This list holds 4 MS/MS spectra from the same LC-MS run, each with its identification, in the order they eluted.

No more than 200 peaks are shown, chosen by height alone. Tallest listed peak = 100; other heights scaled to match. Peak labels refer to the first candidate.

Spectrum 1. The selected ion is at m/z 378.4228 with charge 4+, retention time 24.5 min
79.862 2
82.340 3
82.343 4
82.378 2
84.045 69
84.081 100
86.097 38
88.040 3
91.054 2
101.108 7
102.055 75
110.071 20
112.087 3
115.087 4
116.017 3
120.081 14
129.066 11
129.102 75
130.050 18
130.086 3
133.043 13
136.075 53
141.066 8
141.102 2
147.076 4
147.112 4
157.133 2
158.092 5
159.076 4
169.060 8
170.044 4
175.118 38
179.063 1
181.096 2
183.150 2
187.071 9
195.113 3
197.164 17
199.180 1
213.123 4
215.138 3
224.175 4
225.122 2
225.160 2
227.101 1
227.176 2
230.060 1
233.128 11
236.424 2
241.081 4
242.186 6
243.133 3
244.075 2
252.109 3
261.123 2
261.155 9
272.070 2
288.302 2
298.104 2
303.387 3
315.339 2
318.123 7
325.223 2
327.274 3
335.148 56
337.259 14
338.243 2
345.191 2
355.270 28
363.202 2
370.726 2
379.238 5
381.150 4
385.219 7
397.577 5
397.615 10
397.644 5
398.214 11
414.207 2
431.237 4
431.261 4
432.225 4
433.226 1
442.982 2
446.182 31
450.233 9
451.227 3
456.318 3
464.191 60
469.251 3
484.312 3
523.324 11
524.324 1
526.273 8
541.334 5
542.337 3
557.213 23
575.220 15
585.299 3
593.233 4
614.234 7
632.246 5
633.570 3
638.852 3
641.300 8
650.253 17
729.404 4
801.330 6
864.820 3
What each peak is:
- 147.11: y1 +K
- 261.16: y2 +N
- 398.21: y3 +H
- 469.25: y4 +A
- 526.27: y5 +G
- 641.30: y6 +D
- 801.33: y7 +C[+57.0215]
- 450.23: b4
- 129.10: y1-H2O
- 130.09: y1-NH3
- 432.23: b4-H2O
- 147.08: a2
- 84.08: imm. K-NH3
- 88.04: imm. D
- 101.11: imm. K
- 110.07: imm. H
- 120.08: imm. F
- 133.04: imm. C(cam)
- 136.08: imm. Y
- 433.23: b4-H2O iso1
Sequences that fit:
* SSKFPYC[+57.0215]DGAHNK, probability 0.90
PTMs: carbamidomethylation on C7 | Calculated monoisotopic mass: 1509.6671 Da | Precursor mass error: -3.3 ppm | Cleavages seen: 8 of 12 | From protein: CDGSH iron-sulfur domain-containing protein 2 homologue (Q15ES6)
Likely interfering peptide: KLLEGEEC[+57.0215]R [z=3] - y1 175.12, b2 242.19, y2 335.15, b3 355.27, y3 464.19, b4 484.31, b5 541.33, y4 593.23, y5 650.25

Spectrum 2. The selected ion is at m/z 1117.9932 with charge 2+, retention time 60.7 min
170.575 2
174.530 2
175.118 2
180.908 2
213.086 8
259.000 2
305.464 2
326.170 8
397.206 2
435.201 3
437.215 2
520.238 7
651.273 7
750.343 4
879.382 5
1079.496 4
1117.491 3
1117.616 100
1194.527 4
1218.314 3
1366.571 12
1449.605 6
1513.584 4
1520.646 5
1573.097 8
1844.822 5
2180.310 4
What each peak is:
- 175.12: y1 +R
- 435.20: y3 +EM
- 651.27: y5 +TD
- 750.34: y6 +V
- 879.38: y7 +E
- 1079.50: y9 +SI
- 1194.53: y10 +D
- 1366.57: y12 +GD
- 326.17: b3 +EPV
- 1449.61: y13-CH4SO
- 1520.65: y14-CH4SO
- 520.24: b5-H2O
- 213.09: int(PD)
- 397.21: int(PDLA)
Sequences that fit:
* EPVPDLAM[+15.9949]GDDSIEVTDEMR, probability 0.90
PTMs: oxidation on M8 | Calculated monoisotopic mass: 2233.9719 Da | Precursor mass error: -0.0 ppm | Cleavages seen: 9 of 19 | From protein: Putative heat shock protein 70 (Hsp70)-interacting protein (G4VJJ1)

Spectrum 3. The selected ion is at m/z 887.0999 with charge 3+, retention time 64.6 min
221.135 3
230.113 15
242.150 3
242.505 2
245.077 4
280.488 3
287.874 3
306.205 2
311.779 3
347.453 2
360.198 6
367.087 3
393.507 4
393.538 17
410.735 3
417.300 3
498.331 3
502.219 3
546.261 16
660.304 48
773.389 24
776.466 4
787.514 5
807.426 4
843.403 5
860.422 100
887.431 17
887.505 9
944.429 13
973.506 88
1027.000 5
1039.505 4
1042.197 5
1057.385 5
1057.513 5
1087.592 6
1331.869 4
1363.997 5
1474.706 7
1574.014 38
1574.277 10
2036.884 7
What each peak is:
- 360.20: y3 +NAR
- 546.26: y5 +GE
- 660.30: y6 +N
- 773.39: y7 +I
- 860.42: y8 +S
- 973.51: y9 +L
- 1474.71: y14
- 230.11: b2 +TQ
- 944.43: b10
- 1057.51: b11 +L
- 1039.51: b11-H2O
- 242.15: int(LQ)
- 245.08: int(DE)
Sequences that fit:
* TQSGSPSEGILQSGDEILSINGENAR, probability 0.90
PTMs: none | Calculated monoisotopic mass: 2658.2733 Da | Precursor mass error: +1.7 ppm | Cleavages seen: 10 of 25 | From protein: PDZ domain-containing protein (A0A3Q0KF90)

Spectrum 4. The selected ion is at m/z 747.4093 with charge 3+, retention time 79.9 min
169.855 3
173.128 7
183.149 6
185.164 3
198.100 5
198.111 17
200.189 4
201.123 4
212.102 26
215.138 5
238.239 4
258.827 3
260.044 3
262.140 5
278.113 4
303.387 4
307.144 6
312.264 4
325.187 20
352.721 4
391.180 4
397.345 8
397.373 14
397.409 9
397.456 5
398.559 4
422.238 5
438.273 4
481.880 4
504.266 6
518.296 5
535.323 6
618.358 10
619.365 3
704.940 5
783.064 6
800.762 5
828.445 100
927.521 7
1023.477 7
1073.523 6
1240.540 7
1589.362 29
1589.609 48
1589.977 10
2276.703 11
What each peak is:
- 262.14: y2 +DK
- 391.18: y3 +E
- 504.27: y4 +I
- 828.45: y7 +PNL
- 927.52: y8 +V
- 201.12: b2 +VT
- 173.13: a2
- 325.19: int(NPI)
- 422.24: int(PNPI)
- 438.27: int(NPIL)
- 535.32: int(PNPIL)
Sequences that fit:
* VTPNPILTLSYNVPNLIEDK, probability 0.90
PTMs: none | Calculated monoisotopic mass: 2239.2100 Da | Precursor mass error: -1.8 ppm | Cleavages seen: 6 of 19

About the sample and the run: The sample is from Schistosoma mansoni. Sample details: material: esophageal fragment of adult worm; time: adult, 45 days after mouse infection. The digest was prepared with trypsin. Instrument used: Q Exactive HF.